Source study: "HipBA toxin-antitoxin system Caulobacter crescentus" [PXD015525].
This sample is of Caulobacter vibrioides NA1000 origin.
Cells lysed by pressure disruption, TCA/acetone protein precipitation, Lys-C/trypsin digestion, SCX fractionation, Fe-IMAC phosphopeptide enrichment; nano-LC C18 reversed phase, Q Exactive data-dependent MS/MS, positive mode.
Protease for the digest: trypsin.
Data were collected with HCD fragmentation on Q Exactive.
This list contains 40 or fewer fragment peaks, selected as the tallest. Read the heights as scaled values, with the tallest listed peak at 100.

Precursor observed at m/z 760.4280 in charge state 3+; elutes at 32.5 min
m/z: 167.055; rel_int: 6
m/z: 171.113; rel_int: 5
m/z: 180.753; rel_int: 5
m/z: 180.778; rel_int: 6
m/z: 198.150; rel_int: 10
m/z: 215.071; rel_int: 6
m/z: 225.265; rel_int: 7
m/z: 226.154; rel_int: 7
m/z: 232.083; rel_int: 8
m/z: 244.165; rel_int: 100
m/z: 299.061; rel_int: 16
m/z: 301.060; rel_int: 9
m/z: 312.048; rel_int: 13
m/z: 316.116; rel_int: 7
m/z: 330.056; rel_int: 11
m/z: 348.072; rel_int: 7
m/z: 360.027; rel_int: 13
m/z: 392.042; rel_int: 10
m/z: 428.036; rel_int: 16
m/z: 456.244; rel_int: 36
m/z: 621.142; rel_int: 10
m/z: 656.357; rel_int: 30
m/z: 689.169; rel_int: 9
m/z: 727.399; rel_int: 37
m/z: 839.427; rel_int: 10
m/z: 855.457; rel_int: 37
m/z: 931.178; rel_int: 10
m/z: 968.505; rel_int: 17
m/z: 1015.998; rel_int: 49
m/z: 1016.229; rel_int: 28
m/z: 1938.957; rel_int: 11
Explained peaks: 244.165 y2; 855.457 y8; 727.399 y7; 456.244 y4; 656.357 y6; 226.154 y2-H2O; 171.113 internal LG
Peptide: GKLPGPLTFTLGEIQASIPDPK
Confidence in the match: low
Could also be: none close